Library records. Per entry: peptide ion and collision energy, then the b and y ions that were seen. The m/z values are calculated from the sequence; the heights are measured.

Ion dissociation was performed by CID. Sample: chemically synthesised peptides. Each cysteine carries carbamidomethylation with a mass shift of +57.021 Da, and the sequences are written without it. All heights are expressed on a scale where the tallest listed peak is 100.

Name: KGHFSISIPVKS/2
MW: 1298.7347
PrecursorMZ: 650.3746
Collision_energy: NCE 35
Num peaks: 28
186.12 1 b2
234.14 11 y2
323.18 3 b3
333.21 2 y3
372.24 1 y7²⁺
379.20 1 b7²⁺
430.27 43 y4
435.75 3 b8²⁺
470.25 7 b4
484.27 8 b9²⁺
489.29 1 y9²⁺
533.81 11 b10²⁺
543.35 4 y5
557.82 16 y10²⁺
586.33 15 y11²⁺
597.85 21 b11²⁺
630.38 6 y6
670.37 9 b6
743.47 4 y7
757.40 4 b7
830.50 10 y8
870.48 100 b8
967.54 3 b9
977.57 7 y9
1066.60 82 b10
1114.63 3 y10
1171.65 5 y11
1194.70 1 b11

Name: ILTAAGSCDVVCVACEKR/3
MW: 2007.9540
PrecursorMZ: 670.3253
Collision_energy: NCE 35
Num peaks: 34
227.18 6 b2
303.21 2 y2
328.22 2 b3
332.17 1 y5²⁺
399.26 2 b4
432.26 1 y3
461.72 1 y7²⁺
470.30 7 b5
511.25 1 y8²⁺
527.32 2 b6
560.78 1 y9²⁺
592.29 1 y4
614.35 2 b7
618.30 1 y10²⁺
663.32 1 y5
698.31 3 y11²⁺
741.83 7 y12²⁺
762.39 2 y6
770.34 49 y13²⁺
774.38 1 b8
805.86 34 y14²⁺
841.38 16 y15²⁺
889.41 1 b9
891.90 100 y16²⁺
917.93 1 b17²⁺
922.42 1 y7
948.44 3 y17²⁺
1021.49 1 y8
1087.55 1 b11
1120.56 1 y9
1235.59 1 y10
1346.64 1 b13
1417.68 1 b14
1482.65 1 y12

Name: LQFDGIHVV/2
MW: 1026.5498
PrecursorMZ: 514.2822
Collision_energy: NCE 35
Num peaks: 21
217.15 1 y2
234.15 1 y4²⁺
242.15 35 b2
262.66 1 y5²⁺
320.18 1 y6²⁺
354.21 10 y3
389.22 6 b3
393.71 1 y7²⁺
406.21 4 b7²⁺
455.74 18 b8²⁺
457.74 6 y8²⁺
467.30 1 y4
504.25 4 b4
524.32 6 y5
561.27 1 b5
639.35 12 y6
674.35 4 b6
786.41 100 y7
811.41 3 b7
910.48 1 b8
914.47 1 y8

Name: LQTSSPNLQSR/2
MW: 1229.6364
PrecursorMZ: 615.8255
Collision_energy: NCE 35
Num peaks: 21
175.12 1 y1
242.15 24 b2
262.15 5 y2
309.17 1 y5²⁺
343.20 10 b3
357.70 1 y6²⁺
390.21 8 y3
401.21 1 y7²⁺
430.23 3 b4
495.25 4 y9²⁺
503.29 2 y4
517.26 11 b5
559.28 6 y10²⁺
714.39 48 y6
728.36 1 b7
801.42 22 y7
841.44 3 b8
888.45 31 y8
969.50 4 b9
989.50 100 y9
1056.53 2 b10

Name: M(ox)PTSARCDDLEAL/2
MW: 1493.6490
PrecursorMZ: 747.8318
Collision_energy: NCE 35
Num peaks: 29
245.10 2 b2
332.18 1 y3
346.14 1 b3
433.18 1 b4
445.27 1 y4
468.19 1 b8²⁺
496.23 1 y8²⁺
504.21 1 b5
525.70 6 b9²⁺
560.29 2 y5
575.26 1 y10²⁺
582.24 11 b10²⁺
625.79 2 y11²⁺
646.77 79 b11²⁺
660.31 3 b6
675.32 1 y6
682.28 100 b12²⁺
820.34 1 b7
835.35 1 y7
935.37 4 b8
991.45 2 y8
1050.40 4 b9
1062.49 2 y9
1149.52 3 y10
1163.48 9 b10
1250.57 2 y11
1292.52 5 b11
1347.62 1 y12
1363.56 1 b12